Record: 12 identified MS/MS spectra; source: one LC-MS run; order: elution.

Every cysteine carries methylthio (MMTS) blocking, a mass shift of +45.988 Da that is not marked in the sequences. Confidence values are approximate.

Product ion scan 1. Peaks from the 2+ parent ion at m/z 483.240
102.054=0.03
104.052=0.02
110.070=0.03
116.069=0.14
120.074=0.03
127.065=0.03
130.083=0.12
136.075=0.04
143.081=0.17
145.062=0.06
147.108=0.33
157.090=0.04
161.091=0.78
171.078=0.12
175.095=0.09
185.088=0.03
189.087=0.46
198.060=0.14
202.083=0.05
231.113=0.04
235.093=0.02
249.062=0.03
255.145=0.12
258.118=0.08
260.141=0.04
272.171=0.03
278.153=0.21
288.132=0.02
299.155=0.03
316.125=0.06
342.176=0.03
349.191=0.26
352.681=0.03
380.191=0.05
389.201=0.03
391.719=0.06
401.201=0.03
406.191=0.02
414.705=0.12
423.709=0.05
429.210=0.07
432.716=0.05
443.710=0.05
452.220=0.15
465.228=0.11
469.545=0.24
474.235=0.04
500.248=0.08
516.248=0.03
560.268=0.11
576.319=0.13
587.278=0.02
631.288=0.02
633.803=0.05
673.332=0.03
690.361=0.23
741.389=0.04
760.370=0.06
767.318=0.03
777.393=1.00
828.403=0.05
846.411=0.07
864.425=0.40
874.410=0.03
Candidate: TSSNNLAMK - very strong, 99%
Order not shown by the fragments: N5-L6, M8-K9
Fragment annotation:
- 104.05: imm M
- 161.09: a2
- 171.08: b2-H2O
- 189.09: b2
- 202.08: internal SN
- 260.14: y2-H2O
- 278.15: y2
- 316.13: internal SNN
- 342.18: internal NNL
- 349.19: y3
- 380.19: y7-H2O++
- 389.20: y7++
- 423.71: y8-H2O++
- 429.21: internal SNNL
- 432.72: y8++
- 474.24: parent-H2O++
- 576.32: y5
- 673.33: y6-NH3
- 690.36: y6
- 760.37: y7-NH3
- 777.39: y7
- 846.41: y8-H2O
- 864.43: y8

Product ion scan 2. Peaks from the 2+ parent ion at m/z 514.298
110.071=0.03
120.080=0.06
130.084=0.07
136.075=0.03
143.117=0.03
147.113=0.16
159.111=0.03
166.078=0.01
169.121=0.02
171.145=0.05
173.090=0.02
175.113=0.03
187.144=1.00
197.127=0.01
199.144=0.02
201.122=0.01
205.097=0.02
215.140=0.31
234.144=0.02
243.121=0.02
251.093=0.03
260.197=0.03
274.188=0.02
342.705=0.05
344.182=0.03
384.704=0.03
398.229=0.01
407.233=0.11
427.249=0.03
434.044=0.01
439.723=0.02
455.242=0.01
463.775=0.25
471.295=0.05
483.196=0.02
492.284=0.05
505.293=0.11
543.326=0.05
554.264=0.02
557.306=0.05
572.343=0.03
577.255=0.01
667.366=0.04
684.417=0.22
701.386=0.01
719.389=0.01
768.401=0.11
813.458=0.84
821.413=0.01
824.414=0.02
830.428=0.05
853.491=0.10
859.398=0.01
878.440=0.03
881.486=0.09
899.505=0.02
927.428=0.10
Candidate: TLEGRPNIK - very strong, 99%
Order not shown by the fragments: G4-R5, P6-N7
Fragment annotation:
- 130.08: y1-NH3
- 147.11: y1
- 187.14: a2
- 197.13: b2-H2O
- 215.14: b2
- 260.20: y2
- 344.18: b3
- 384.70: b7++
- 398.23: y7-H2O++
- 407.23: y7++
- 463.78: y8++
- 471.30: y4
- 505.29: parent-H2O++
- 557.31: b5
- 684.42: y6
- 768.40: b7
- 813.46: y7
- 853.49: a8
- 881.49: b8

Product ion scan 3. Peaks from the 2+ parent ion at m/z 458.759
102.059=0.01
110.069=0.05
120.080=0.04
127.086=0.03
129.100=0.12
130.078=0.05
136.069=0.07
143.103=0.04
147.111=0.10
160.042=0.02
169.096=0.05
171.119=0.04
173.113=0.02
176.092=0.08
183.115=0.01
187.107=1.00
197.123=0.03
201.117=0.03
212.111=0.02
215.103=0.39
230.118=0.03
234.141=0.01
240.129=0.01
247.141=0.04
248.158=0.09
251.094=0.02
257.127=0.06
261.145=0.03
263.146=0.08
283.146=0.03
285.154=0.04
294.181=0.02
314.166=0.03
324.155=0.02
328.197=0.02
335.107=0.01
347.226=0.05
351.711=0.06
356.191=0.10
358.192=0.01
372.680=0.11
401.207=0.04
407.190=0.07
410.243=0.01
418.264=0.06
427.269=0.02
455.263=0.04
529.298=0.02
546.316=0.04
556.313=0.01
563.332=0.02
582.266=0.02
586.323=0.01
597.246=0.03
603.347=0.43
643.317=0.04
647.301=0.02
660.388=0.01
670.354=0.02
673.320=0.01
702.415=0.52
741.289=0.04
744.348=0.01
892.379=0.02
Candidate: DVVGQAVTK - very strong, 99%
From protein: Transforming growth factor beta mimic 7 (A0A2P1IQ85)
Location: 200-208
Order not shown by the fragments: D1-V2
Fragment annotation:
- 129.10: y1-H2O
- 147.11: y1
- 187.11: a2
- 215.10: b2
- 248.16: y2
- 285.15: internal VGQ
- 314.17: b3
- 347.23: y3
- 351.71: y7++
- 356.19: internal VGQA
- 418.26: y4
- 529.30: y5-NH3
- 546.32: y5
- 586.32: y6-NH3
- 603.35: y6
- 702.42: y7

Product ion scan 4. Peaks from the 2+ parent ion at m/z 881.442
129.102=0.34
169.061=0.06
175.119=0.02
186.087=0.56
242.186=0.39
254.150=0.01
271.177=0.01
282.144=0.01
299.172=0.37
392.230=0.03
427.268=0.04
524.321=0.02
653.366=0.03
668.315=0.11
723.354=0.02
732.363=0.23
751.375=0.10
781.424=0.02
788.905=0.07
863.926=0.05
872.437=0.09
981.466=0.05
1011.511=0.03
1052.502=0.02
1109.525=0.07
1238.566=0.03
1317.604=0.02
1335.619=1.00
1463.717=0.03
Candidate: GQLKPEGATEPTYGASR - very strong, 99%
From protein: Fumarylacetoacetase (HPBE_LOCUS13719, A0A3P8DN73)
Location: 148-164
Order not shown by the fragments: G1-Q2, T9-E10, P11-S16
Fragment annotation:
- 169.06: b2-NH3
- 175.12: y1
- 186.09: b2
- 242.19: internal LK
- 271.18: a3
- 282.14: b3-NH3
- 299.17: b3
- 427.27: b4
- 524.32: b5
- 653.37: b6
- 668.32: y13++
- 723.35: y14-H2O++
- 732.36: y14++
- 751.38: y7
- 781.42: b8
- 788.91: y15++
- 872.44: parent-H2O++
- 981.47: y9
- 1011.51: b10
- 1052.50: y10
- 1109.53: y11
- 1238.57: y12
- 1317.60: y13-H2O
- 1335.62: y13
- 1463.72: y14

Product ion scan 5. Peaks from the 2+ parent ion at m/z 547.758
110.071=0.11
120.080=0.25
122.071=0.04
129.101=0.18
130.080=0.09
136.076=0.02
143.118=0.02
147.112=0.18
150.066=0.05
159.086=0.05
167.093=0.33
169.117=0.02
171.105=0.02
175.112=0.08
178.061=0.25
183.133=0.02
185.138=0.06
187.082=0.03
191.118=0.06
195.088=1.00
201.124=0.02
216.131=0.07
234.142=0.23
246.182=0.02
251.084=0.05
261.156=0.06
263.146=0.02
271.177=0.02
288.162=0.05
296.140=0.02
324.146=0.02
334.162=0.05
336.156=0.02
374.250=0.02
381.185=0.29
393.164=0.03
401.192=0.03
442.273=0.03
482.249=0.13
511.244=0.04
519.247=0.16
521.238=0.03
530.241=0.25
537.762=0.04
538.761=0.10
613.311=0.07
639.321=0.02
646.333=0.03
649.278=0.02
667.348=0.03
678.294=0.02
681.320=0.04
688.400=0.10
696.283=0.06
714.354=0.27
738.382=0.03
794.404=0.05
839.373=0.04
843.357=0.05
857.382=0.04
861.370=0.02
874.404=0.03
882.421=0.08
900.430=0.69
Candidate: GHWTMTFSK - very strong, 99%
From protein: ML domain-containing protein (HPBE_LOCUS20983, A0A183GF33)
Location: 177-185
Order not shown by the fragments: T4-F7
Fragment annotation:
- 110.07: imm H
- 120.08: imm F
- 129.10: y1-H2O
- 147.11: y1
- 167.09: a2
- 195.09: b2
- 216.13: y2-H2O
- 234.14: y2
- 324.15: internal HW
- 336.16: internal TFS
- 519.25: y8++
- 696.28: b6-H2O
- 714.35: y6
- 843.36: b7-H2O
- 861.37: b7
- 882.42: y7-H2O
- 900.43: y7

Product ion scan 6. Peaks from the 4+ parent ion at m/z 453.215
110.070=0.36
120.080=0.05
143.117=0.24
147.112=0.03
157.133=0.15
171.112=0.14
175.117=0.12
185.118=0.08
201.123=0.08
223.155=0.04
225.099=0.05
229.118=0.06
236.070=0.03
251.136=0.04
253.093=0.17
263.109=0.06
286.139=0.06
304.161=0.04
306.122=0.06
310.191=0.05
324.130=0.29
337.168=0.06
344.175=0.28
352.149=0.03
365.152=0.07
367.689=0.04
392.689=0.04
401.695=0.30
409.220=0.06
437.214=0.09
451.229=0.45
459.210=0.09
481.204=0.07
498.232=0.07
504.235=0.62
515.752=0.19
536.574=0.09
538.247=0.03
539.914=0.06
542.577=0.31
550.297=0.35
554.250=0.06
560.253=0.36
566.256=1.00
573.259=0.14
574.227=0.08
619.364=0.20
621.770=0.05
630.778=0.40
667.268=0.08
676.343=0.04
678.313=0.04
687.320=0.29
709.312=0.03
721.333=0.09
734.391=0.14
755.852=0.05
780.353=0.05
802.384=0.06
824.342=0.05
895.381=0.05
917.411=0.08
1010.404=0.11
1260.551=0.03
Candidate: IADHIDDLDDHVFER - very strong, 99%
From protein: EF-hand domain-containing protein (HPBE_LOCUS15079, A0A183G1K0)
Location: 40-54
Order not shown by the fragments: D10-H11
Fragment annotation:
- 110.07: imm H
- 120.08: imm F
- 157.13: a2
- 175.12: y1
- 201.12: internal ID-CO
- 225.10: internal DH-CO
- 229.12: internal ID
- 253.09: internal DH
- 304.16: y2
- 324.13: internal ADH
- 392.69: y6-H2O++
- 401.70: y6++
- 409.22: a4
- 437.21: b4
- 451.23: y3
- 459.21: y7++
- 481.20: internal DHID
- 504.24: y12+++
- 515.75: y8++
- 542.58: y13+++
- 550.30: b5
- 566.26: y14+++
- 573.26: y9++
- 621.77: b11-H2O++
- 630.78: b11++
- 678.31: y11-H2O++
- 687.32: y11++
- 755.85: y12++
- 780.35: b7
- 802.38: y6
- 917.41: y7
- 1260.55: b11

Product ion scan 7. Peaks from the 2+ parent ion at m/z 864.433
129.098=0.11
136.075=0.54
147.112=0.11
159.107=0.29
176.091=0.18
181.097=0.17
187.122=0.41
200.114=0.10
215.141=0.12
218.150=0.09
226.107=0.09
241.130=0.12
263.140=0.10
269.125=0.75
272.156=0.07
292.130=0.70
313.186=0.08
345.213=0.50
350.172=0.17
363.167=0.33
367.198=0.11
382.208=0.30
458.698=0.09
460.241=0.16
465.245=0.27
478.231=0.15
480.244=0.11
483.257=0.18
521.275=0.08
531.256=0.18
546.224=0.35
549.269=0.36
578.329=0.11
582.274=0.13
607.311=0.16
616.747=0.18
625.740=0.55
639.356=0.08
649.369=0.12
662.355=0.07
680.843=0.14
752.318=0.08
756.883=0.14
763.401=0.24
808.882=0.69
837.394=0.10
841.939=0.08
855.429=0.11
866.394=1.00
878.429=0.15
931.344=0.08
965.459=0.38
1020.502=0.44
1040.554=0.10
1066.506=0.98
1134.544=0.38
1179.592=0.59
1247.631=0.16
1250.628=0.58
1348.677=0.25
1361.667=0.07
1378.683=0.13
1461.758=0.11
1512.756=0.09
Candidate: SVYQAITSDGVFDPTK - strong, 90%
Order not shown by the fragments: S1-Y3, G10-V11, P14-T15
Fragment annotation:
- 136.08: imm Y
- 147.11: y1
- 313.19: internal QAI
- 345.21: y3
- 350.17: b3
- 363.17: internal YQA
- 460.24: y4
- 478.23: b4
- 521.28: a5
- 531.26: b5-H2O
- 549.27: b5
- 607.31: y5
- 662.36: b6
- 680.84: y13-H2O++
- 763.40: b7
- 855.43: parent-H2O++
- 878.43: y8
- 965.46: b9
- 1066.51: y10
- 1179.59: y11
- 1250.63: y12
- 1361.67: y13-NH3
- 1378.68: y13

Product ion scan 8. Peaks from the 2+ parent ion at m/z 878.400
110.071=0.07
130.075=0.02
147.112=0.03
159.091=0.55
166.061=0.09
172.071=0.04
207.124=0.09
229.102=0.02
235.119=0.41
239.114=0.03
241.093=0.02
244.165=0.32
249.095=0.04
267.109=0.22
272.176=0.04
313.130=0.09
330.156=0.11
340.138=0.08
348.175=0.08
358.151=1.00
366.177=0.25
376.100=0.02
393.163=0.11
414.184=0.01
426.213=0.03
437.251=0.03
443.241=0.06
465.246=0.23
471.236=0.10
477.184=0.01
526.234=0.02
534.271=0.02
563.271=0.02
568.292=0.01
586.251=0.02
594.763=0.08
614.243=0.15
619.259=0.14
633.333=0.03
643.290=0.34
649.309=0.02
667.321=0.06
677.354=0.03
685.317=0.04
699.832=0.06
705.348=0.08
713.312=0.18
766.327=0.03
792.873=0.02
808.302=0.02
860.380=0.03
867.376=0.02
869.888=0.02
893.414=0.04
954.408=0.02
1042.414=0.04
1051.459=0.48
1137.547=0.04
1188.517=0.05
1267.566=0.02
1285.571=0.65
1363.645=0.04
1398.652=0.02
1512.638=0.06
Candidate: GNWIPHPSTFPECPK - very strong, 99%
From protein: Sushi domain-containing protein (HPBE_LOCUS4313, A0A183FDI6)
Location: 71-85
Order not shown by the fragments: G1-N2, P11-E12
Fragment annotation:
- 110.07: imm H
- 147.11: y1
- 159.09: imm W
- 172.07: b2
- 207.12: internal PH-CO
- 235.12: internal PH
- 244.17: y2
- 330.16: a3
- 340.14: b3-H2O
- 358.15: b3
- 376.10: internal PEC
- 393.16: y3
- 443.24: a4
- 471.24: b4
- 526.23: y9++
- 568.29: b5
- 586.25: y10-NH3++
- 594.76: y10++
- 619.26: y5
- 643.29: y11++
- 667.32: internal PHPSTF
- 677.35: a6
- 699.83: y12++
- 705.35: b6
- 766.33: y6
- 792.87: y13++
- 867.38: y7
- 869.89: parent-NH3++
- 954.41: y8
- 1051.46: y9
- 1137.55: b10
- 1188.52: y10
- 1267.57: y11-H2O
- 1285.57: y11
- 1363.65: b12
- 1398.65: y12
- 1512.64: b13

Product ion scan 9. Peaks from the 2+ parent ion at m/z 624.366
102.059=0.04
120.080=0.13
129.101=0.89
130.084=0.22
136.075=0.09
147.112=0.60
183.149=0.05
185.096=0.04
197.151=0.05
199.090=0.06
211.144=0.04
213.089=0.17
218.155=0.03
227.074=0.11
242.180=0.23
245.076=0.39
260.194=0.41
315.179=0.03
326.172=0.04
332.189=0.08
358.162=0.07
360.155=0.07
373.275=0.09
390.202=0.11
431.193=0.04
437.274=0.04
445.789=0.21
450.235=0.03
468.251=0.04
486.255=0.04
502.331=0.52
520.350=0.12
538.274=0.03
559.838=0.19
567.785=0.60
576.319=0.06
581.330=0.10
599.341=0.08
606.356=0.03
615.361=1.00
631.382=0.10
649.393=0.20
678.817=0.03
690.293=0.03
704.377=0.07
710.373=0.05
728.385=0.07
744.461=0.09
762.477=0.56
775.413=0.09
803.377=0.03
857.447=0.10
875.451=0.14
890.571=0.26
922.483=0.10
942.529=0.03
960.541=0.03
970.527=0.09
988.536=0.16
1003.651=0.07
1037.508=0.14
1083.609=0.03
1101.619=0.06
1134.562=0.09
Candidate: EDLKLEFLLK - very strong, 99%
From protein: Novel secreted protein 16 (nsp-16, G3C8V7)
Location: 42-51
Order not shown by the fragments: none
Fragment annotation:
- 120.08: imm F
- 129.10: y1-H2O
- 130.08: y1-NH3
- 147.11: y1
- 245.08: b2
- 260.19: y2
- 358.16: b3
- 373.28: y3
- 390.20: internal LEF
- 437.27: y7-NH3++
- 445.79: y7++
- 468.25: b4-H2O
- 486.26: b4
- 502.33: y8++
- 520.35: y4
- 559.84: y9++
- 581.33: b5-H2O
- 599.34: b5
- 615.36: parent-H2O++
- 631.38: y5-H2O
- 649.39: y5
- 710.37: b6-H2O
- 728.39: b6
- 744.46: y6-H2O
- 762.48: y6
- 857.45: b7-H2O
- 875.45: b7
- 890.57: y7
- 960.54: a8
- 970.53: b8-H2O
- 988.54: b8
- 1003.65: y8
- 1083.61: b9-H2O
- 1101.62: b9

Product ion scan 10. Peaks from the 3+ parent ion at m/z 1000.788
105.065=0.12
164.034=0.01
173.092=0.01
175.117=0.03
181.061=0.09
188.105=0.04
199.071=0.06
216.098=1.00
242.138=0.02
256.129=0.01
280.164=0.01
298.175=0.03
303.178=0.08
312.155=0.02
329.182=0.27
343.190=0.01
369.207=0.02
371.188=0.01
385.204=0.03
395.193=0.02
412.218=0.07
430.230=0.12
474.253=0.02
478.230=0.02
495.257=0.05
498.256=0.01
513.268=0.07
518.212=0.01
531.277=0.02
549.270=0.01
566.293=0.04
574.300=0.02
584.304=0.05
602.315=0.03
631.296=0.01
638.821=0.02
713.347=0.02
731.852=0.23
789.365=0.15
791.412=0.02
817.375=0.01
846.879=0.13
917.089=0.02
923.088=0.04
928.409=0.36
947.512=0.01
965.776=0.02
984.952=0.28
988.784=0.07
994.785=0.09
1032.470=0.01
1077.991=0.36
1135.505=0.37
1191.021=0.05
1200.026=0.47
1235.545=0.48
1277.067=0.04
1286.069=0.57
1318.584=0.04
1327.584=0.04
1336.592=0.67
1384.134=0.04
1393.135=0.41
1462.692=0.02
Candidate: SQLTTAEDWLYDDGEEAERPVYEQR - very strong, 99%
Order not shown by the fragments: S1-Q2, G14-E15, A17-E18, P20-E23
Fragment annotation:
- 173.09: internal TA
- 175.12: y1
- 188.11: a2
- 199.07: b2-NH3
- 216.10: b2
- 303.18: y2
- 312.16: b3-NH3
- 329.18: b3
- 412.22: b4-H2O
- 430.23: b4
- 474.25: y7++
- 513.27: b5-H2O
- 531.28: b5
- 574.30: y9++
- 584.30: b6-H2O
- 602.32: b6
- 638.82: y10++
- 713.35: b7-H2O
- 731.85: y12++
- 789.37: y13++
- 791.41: y6
- 846.88: y14++
- 928.41: y15++
- 947.51: y7
- 984.95: y16++
- 994.79: parent-H2O+++
- 1032.47: b9
- 1077.99: y17++
- 1135.51: y18++
- 1191.02: y19-H2O++
- 1200.03: y19++
- 1235.55: y20++
- 1277.07: y21-H2O++
- 1286.07: y21++
- 1327.58: y22-H2O++
- 1336.59: y22++
- 1384.13: y23-H2O++
- 1393.14: y23++
- 1462.69: y12

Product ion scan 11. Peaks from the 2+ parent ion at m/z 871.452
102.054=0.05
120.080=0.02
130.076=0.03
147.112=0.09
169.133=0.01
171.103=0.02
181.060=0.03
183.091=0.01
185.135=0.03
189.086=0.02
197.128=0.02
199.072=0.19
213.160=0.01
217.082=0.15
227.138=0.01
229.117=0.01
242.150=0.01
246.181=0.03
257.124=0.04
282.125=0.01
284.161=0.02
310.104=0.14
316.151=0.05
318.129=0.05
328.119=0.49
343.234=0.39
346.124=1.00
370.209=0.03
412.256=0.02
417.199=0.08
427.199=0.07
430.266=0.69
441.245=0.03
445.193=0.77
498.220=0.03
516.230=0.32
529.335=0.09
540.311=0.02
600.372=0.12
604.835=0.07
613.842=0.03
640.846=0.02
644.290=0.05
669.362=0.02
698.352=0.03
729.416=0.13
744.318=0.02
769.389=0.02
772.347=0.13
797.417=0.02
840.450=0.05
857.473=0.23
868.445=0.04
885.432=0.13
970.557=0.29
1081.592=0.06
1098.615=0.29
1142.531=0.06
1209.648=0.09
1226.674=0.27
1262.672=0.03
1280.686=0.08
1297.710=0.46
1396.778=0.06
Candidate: [Acetyl]-SSEVAQQLQEAVSPVK - very strong, 99%
From protein: HYPK_UBA domain-containing protein (HPBE_LOCUS20954, A0A183GF08)
Location: 2-17
Order not shown by the fragments: S1-S2
Fragment annotation:
- 102.05: a1
- 147.11: y1
- 169.13: internal PV-CO
- 189.09: a2
- 197.13: internal PV
- 199.07: b2-H2O
- 217.08: b2
- 229.12: internal EV
- 242.15: internal QL
- 246.18: y2
- 257.12: internal QQ
- 284.16: internal VSP
- 316.15: internal SEV
- 318.13: a3
- 343.23: y3
- 346.12: b3
- 370.21: internal QQL
- 412.26: y4-H2O
- 417.20: a4
- 430.27: y4
- 441.25: internal AQQL
- 445.19: b4
- 498.22: b5-H2O
- 516.23: b5
- 529.34: y5
- 600.37: y6
- 604.84: y11-H2O++
- 613.84: y11++
- 640.85: y12-NH3++
- 644.29: b6
- 729.42: y7
- 772.35: b7
- 840.45: y8-NH3
- 857.47: y8
- 885.43: b8
- 970.56: y9
- 1081.59: y10-NH3
- 1098.62: y10
- 1142.53: b10
- 1209.65: y11-NH3
- 1226.67: y11
- 1280.69: y12-NH3
- 1297.71: y12
- 1396.78: y13

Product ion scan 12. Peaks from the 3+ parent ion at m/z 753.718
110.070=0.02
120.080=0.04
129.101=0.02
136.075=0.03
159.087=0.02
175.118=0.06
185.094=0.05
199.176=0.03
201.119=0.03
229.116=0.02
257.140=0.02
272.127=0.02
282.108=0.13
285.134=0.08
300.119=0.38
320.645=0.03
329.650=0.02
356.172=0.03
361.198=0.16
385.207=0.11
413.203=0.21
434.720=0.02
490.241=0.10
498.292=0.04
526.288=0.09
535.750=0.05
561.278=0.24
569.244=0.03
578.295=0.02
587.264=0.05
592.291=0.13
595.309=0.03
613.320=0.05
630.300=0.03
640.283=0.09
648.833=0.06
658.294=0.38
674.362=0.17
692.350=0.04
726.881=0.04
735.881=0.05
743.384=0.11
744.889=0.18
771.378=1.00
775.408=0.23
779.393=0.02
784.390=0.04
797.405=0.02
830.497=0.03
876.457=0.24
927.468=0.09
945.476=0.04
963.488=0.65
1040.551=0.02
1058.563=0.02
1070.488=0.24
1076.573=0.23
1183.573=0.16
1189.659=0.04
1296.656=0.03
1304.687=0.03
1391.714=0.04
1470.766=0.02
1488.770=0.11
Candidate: HFASGSAIPSDLLSTTLAEWR - very strong, 99%
From protein: SCP domain-containing protein (HPBE_LOCUS9847, A0A183FQ65)
Location: 110-130
Order not shown by the fragments: H1-F2, S4-A7
Fragment annotation:
- 110.07: imm H
- 120.08: imm F
- 175.12: y1
- 229.12: internal DL
- 257.14: a2
- 282.11: internal PSD-H2O
- 285.13: b2
- 300.12: internal PSD
- 320.65: b7-H2O++
- 329.65: b7++
- 356.17: b3
- 361.20: y2
- 413.20: internal IPSD
- 434.72: b9++
- 490.24: y3
- 526.29: internal PSDLL
- 535.75: b11++
- 561.28: y4
- 569.24: b6-H2O
- 592.29: b12++
- 613.32: internal PSDLLS
- 630.30: a7
- 640.28: b7-H2O
- 648.83: b13++
- 658.29: b7
- 674.36: y5
- 692.35: b14++
- 735.88: y13-H2O++
- 743.38: a8
- 744.89: y13++
- 771.38: b8
- 775.41: y6
- 784.39: b16-H2O++
- 876.46: y7
- 945.48: y8-H2O
- 963.49: y8
- 1058.56: y9-H2O
- 1070.49: b11
- 1076.57: y9
- 1183.57: b12
- 1189.66: y10
- 1296.66: b13
- 1304.69: y11
- 1391.71: y12
- 1470.77: y13-H2O
- 1488.77: y13

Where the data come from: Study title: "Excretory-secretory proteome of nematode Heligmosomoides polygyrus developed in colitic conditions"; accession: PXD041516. The sample was sourced from Heligmosomoides polygyrus bakeri. Sample details: material: excretory-secretory products; time: L4 stage (6 days post infection). Digest: trypsin. Tandem mass spectra were obtained on LTQ Orbitrap Elite.